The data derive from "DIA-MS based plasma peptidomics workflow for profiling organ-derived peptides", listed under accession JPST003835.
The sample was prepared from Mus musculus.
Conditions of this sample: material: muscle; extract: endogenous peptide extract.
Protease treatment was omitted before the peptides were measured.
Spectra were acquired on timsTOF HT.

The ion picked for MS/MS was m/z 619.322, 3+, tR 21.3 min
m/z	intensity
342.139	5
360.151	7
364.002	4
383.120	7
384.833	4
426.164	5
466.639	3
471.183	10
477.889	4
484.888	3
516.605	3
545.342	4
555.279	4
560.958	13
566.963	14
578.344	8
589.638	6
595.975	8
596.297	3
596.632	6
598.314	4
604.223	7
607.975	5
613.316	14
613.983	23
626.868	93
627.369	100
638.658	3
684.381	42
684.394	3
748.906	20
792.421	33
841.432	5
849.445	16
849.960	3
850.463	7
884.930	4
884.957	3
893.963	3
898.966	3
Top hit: ASNSEDPPSVVEVRKLE
How sure: probable, 90%
Mods: none
Formula: C78H130N22O30
Theoretical neutral mass: 1854.9323 Da
Share of listed intensity explained: 70%
Bond coverage: 7 of 16
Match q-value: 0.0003
Protein's organism: Mus musculus
Fragment ions:
mz,ion
627.369,y11++ iso1
626.868,y11++
684.381,y12++
792.421,y14++
748.906,y13++
849.445,y15++
613.316,precursor-H2O+++
471.183,b5-H2O+
578.344,y10++
360.151,b4+
604.223,b6+
342.139,b4-H2O+
545.342,y4+